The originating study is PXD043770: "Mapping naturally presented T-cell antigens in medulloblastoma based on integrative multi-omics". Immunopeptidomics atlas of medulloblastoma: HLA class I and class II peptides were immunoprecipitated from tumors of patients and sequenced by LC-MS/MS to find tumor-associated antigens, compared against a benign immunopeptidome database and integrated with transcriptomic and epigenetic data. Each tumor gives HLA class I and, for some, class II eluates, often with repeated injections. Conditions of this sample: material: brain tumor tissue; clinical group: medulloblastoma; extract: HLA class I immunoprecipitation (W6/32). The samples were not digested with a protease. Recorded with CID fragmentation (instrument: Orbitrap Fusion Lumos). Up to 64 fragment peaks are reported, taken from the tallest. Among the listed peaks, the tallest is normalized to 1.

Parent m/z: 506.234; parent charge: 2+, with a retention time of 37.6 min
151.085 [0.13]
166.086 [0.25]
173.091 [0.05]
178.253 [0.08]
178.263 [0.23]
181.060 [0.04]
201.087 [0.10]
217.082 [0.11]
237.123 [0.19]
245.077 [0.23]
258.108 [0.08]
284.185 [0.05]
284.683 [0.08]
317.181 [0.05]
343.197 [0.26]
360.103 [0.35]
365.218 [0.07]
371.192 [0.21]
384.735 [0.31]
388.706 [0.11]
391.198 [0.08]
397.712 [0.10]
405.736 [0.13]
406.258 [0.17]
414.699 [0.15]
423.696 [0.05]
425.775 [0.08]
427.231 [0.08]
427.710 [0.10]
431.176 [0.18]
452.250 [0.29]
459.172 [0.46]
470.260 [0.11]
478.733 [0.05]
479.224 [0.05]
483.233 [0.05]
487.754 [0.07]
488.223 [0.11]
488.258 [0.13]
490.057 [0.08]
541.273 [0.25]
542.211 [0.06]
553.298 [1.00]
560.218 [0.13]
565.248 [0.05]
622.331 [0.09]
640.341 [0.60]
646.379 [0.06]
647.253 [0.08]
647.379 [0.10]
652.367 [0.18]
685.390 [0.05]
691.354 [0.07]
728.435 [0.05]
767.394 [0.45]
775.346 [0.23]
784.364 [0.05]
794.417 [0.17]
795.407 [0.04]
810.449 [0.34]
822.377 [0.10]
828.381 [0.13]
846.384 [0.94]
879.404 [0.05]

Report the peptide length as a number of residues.
Residue count: 9.

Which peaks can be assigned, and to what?
y1 +F at 166.086, y2 +A at 237.123, y3 +K at 365.218, y4 +S at 452.250, y5 +T at 553.298, y6 +V at 652.367, y7 +D at 767.394, b2 +DE at 245.077, b3 +D at 360.103, b4 +V at 459.172, b5 +T at 560.218, b6 +S at 647.253, b7 +K at 775.346, b8 +A at 846.384, b8++ at 423.696, y8-NH3 at 879.404, b5-H2O at 542.211, b8-H2O at 828.381, a2 at 217.082, a4 at 431.176, TSK internal at 317.181

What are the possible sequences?
1. DEDVTSKAF [0.99]

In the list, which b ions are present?
b2, b3, b4, b5, b6, b7 and b8.

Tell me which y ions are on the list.
y1, y2, y3, y4, y5, y6 and y7.